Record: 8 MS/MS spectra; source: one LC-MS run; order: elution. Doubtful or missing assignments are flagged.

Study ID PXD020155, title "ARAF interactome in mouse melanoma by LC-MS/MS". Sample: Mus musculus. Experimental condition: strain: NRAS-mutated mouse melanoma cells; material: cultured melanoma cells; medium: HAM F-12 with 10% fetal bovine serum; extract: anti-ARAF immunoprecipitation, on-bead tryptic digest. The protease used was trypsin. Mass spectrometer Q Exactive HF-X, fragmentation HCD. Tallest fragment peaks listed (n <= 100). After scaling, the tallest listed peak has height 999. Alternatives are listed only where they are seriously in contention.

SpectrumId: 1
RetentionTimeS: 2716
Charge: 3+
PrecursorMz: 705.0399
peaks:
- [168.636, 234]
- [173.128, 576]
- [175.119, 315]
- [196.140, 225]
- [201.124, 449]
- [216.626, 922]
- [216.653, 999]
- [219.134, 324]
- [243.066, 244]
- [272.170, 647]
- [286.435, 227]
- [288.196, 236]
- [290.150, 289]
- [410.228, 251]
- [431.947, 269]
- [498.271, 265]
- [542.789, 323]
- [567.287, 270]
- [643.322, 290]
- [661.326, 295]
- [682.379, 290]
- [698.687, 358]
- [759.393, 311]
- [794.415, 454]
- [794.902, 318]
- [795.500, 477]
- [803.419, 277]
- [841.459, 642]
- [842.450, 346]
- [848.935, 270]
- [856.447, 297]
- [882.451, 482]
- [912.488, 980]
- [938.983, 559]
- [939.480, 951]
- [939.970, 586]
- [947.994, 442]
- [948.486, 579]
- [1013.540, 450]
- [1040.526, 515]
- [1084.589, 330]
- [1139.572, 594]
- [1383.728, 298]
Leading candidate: AAFPQRGLATANGKPEPTSIS (fairly confident)
Modifications: none; Observed mass: 2112.098 Da; Residues whose order the peaks leave open: A1-F3, P4-L8, N12-K14, P15-S19, I20-S21
Fragment ions:
| m/z | ion |
|---|---|
| 219.134 | y2 |
| 290.150 | b3 |
| 841.459 | b8 |
| 912.488 | b9 |
| 1013.540 | b10 |
| 1084.589 | b11 |
| 542.789 | b11 2+ |
| 1383.728 | b14 |
| 947.994 | b19 2+ |
| 201.124 | y2-H2O |
| 498.271 | b10-H2O 2+ |
| 938.983 | b19-H2O 2+ |
| 939.480 | b19-NH3 2+ |

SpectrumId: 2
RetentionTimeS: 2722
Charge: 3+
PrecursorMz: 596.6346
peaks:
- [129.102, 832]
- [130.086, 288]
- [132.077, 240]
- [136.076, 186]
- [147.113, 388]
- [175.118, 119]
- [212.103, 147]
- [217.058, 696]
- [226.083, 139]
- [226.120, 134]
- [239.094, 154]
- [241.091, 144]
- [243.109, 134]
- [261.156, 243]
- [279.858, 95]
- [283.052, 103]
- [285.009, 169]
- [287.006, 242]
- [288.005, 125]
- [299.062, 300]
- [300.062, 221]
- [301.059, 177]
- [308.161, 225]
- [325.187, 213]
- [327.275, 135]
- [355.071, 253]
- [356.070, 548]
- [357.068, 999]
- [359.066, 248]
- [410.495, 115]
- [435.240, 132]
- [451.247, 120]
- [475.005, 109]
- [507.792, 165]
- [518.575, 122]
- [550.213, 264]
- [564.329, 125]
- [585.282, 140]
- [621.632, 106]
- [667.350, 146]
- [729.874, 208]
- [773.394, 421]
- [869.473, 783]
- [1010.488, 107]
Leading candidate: NQSSEDILRDAQAVNK (fairly confident)
Modifications: none; Observed mass: 1786.882 Da; Residues whose order the peaks leave open: N1-Q2, S4-D6, R9-V14
Fragment ions:
| m/z | ion |
|---|---|
| 147.113 | y1 |
| 261.156 | y2 |
| 451.247 | y8 2+ |
| 507.792 | y9 2+ |
| 564.329 | y10 2+ |
| 729.874 | y13 2+ |
| 773.394 | y14 2+ |
| 243.109 | b2 |
| 129.102 | y1-H2O |
| 130.086 | y1-NH3 |
| 226.083 | b2-NH3 |

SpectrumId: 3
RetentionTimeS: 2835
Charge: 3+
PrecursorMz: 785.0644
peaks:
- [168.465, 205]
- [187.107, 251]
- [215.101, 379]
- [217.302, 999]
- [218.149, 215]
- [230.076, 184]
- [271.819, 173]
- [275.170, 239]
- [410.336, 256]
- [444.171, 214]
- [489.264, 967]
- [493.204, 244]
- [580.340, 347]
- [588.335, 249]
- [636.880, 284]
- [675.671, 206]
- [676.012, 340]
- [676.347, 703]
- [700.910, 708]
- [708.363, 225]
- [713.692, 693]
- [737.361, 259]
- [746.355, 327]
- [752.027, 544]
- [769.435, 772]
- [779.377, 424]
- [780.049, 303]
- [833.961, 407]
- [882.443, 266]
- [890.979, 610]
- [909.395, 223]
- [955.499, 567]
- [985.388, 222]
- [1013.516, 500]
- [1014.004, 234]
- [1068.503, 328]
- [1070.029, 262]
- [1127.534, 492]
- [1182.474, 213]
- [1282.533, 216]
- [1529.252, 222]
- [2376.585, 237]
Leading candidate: VDNDENEHQLSLRTVSLGAGAK (fairly confident)
Modifications: none; Observed mass: 2352.171 Da; Residues whose order the peaks leave open: N3-D4, S11-A19, A21-K22
Fragment ions:
| m/z | ion |
|---|---|
| 218.149 | y2 |
| 275.170 | y3 |
| 580.340 | y12 2+ |
| 636.880 | y13 2+ |
| 700.910 | y14 2+ |
| 769.435 | y15 2+ |
| 833.961 | y16 2+ |
| 890.979 | y17 2+ |
| 955.499 | y18 2+ |
| 1070.029 | y20 2+ |
| 713.692 | y20 3+ |
| 1127.534 | y21 2+ |
| 215.101 | b2 |
| 444.171 | b4 |
| 1068.503 | b20 2+ |
| 187.107 | a2 |
| 779.377 | precursor-NH3 3+ |

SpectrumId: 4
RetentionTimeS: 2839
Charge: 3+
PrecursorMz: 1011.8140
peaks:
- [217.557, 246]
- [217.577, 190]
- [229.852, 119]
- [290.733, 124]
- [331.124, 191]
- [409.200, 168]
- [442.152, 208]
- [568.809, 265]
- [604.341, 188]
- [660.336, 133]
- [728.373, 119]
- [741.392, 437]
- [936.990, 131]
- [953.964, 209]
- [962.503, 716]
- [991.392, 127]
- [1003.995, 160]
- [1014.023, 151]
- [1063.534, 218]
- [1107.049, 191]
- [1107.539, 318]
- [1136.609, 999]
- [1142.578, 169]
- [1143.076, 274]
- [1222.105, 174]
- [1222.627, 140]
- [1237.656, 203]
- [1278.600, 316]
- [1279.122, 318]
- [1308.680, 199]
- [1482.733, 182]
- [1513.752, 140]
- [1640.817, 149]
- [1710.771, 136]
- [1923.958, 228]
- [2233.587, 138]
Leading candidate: SSSSEGGGTASTTPSVASSSATPNAIHTLQSR (fairly confident)
Modifications: none; Observed mass: 3032.420 Da; Residues whose order the peaks leave open: S1-E5, G6-T9, P14-V16, A17-S18, P23-I26, T28-R32
Fragment ions:
| m/z | ion |
|---|---|
| 604.341 | y5 |
| 741.392 | y6 |
| 1136.609 | y10 |
| 568.809 | y10 2+ |
| 1237.656 | y11 |
| 1308.680 | y12 |
| 1482.733 | y14 |
| 1640.817 | y16 |
| 1923.958 | y19 |
| 962.503 | y19 2+ |
| 1063.534 | y21 2+ |
| 1107.049 | y22 2+ |
| 1142.578 | y23 2+ |
| 1278.600 | y27 2+ |
| 953.964 | y19-NH3 2+ |
| 1003.995 | y20-H2O 2+ |
| 331.124 | b4-H2O |
| 991.392 | b12-H2O |
| 1143.076 | y23 2+ iso1 |

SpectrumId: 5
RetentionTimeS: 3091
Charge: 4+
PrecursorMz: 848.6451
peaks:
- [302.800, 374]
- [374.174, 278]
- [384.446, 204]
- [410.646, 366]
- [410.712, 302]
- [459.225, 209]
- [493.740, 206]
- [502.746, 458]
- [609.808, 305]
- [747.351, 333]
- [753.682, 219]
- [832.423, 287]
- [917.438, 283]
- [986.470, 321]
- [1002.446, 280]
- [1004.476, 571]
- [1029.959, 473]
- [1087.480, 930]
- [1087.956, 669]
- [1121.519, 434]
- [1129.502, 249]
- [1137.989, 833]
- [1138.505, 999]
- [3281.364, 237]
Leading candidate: TSSRPAM(+15.99)IGSLTDGSTETFWESGDEDKNKTK (tentative)
Observed mass: 3390.551 Da
Fragment ions:
| m/z | ion |
|---|---|
| 1121.519 | y10 |
| 1029.959 | y18 2+ |
| 1087.480 | y19 2+ |
| 1137.989 | y20 2+ |
| 747.351 | b7 |
| 374.174 | b7 2+ |
| 917.438 | b9 |
| 459.225 | b9 2+ |
| 1004.476 | b10 |
| 502.746 | b10 2+ |
| 609.808 | b12 2+ |
| 1129.502 | y20-NH3 2+ |
| 986.470 | b10-H2O |
| 493.740 | b10-H2O 2+ |

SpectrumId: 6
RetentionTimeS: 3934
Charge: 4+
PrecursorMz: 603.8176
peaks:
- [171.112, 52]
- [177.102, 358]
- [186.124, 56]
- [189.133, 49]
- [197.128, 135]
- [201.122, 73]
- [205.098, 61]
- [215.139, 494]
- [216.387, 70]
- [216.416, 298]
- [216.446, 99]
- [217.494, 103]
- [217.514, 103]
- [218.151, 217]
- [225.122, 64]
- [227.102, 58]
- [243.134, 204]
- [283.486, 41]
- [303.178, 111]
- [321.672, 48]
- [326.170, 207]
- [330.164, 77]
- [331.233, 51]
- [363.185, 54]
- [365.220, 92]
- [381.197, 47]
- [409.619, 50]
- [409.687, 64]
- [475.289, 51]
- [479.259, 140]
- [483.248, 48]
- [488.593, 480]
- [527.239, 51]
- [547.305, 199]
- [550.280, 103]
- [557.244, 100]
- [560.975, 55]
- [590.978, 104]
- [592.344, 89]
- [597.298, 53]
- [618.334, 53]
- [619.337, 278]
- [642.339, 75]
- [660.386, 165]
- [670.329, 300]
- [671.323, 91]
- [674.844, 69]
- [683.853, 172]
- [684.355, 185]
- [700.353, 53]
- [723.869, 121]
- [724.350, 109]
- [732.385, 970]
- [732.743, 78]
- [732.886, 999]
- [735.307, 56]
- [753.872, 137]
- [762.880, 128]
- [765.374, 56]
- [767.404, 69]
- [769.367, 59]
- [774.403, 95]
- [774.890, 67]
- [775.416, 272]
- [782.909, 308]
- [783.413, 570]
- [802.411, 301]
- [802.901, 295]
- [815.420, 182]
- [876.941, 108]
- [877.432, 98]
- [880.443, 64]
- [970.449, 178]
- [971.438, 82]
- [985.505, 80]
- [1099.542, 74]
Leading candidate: SGQHFLIPQRADSSLDLSELAK (fairly confident)
Modifications: none; Observed mass: 2411.241 Da; Residues whose order the peaks leave open: S1-F5, P8-A11, D12-S14, S18-E19, A21-K22
Fragment ions:
| m/z | ion |
|---|---|
| 218.151 | y2 |
| 331.233 | y3 |
| 547.305 | y5 |
| 660.386 | y6 |
| 775.416 | y7 |
| 815.420 | y15 2+ |
| 619.337 | y17 3+ |
| 557.244 | b5 |
| 670.329 | b6 |
| 783.413 | b7 |
| 618.334 | b11 2+ |
| 762.880 | b14 2+ |
| 876.941 | b16 2+ |
| 201.122 | y2-NH3 |
| 479.259 | y9-H2O 2+ |
| 753.872 | b14-H2O 2+ |
| 330.164 | internal LSE |

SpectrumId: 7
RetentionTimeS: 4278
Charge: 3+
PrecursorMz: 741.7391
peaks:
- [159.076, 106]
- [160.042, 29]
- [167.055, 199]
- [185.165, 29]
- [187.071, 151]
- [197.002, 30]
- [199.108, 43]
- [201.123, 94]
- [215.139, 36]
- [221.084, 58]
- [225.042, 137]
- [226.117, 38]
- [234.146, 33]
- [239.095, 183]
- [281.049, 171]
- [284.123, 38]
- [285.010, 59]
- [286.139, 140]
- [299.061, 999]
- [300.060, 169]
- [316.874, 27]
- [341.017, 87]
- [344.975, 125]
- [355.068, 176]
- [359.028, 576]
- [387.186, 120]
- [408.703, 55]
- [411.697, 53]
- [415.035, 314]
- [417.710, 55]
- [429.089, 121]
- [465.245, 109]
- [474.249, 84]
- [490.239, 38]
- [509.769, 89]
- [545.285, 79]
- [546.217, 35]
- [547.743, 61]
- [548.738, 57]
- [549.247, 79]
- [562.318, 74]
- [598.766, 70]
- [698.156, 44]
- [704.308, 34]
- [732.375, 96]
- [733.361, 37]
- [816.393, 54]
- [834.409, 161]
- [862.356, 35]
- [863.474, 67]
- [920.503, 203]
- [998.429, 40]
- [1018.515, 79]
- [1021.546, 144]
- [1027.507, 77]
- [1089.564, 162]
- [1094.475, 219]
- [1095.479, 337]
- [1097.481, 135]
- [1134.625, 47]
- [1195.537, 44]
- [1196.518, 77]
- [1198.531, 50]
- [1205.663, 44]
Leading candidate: YRASPSATLAALTGSTISNTLK (fairly confident)
Modifications: none; Observed mass: 2222.195 Da; Residues whose order the peaks leave open: Y1-A7, S15-I17, S18-K22
Fragment ions:
| m/z | ion |
|---|---|
| 562.318 | y5 |
| 863.474 | y8 |
| 920.503 | y9 |
| 1021.546 | y10 |
| 1134.625 | y11 |
| 1205.663 | y12 |
| 733.361 | b7 |
| 834.409 | b8 |
| 417.710 | b8 2+ |
| 474.249 | b9 2+ |
| 1018.515 | b10 |
| 509.769 | b10 2+ |
| 1089.564 | b11 |
| 545.285 | b11 2+ |
| 816.393 | b8-H2O |
| 408.703 | b8-H2O 2+ |
| 465.245 | b9-H2O 2+ |

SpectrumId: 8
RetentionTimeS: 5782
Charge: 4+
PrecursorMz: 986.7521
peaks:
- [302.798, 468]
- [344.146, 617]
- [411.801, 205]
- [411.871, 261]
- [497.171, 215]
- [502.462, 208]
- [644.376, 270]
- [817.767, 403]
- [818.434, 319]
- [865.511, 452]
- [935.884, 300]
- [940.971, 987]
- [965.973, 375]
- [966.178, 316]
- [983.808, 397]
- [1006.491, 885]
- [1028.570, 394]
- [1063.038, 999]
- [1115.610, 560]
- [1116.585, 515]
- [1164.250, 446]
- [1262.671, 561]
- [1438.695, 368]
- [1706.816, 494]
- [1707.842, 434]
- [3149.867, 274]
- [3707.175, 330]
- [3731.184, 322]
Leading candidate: DIDIHEVRIGWSLTTSGMLLGEEEFSYGYSLKGIK (fairly confident)
Modifications: none; Observed mass: 3942.979 Da; Residues whose order the peaks leave open: D1-D3, I4-T14, T15-G17, G21-E24, G28-K35
Fragment ions:
| m/z | ion |
|---|---|
| 865.511 | y8 |
| 1028.570 | y9 |
| 1115.610 | y10 |
| 1262.671 | y11 |
| 1706.816 | y15 |
| 344.146 | b3 |
| 818.434 | b14 2+ |
| 940.971 | b17 2+ |
| 1006.491 | b18 2+ |
| 1063.038 | b19 2+ |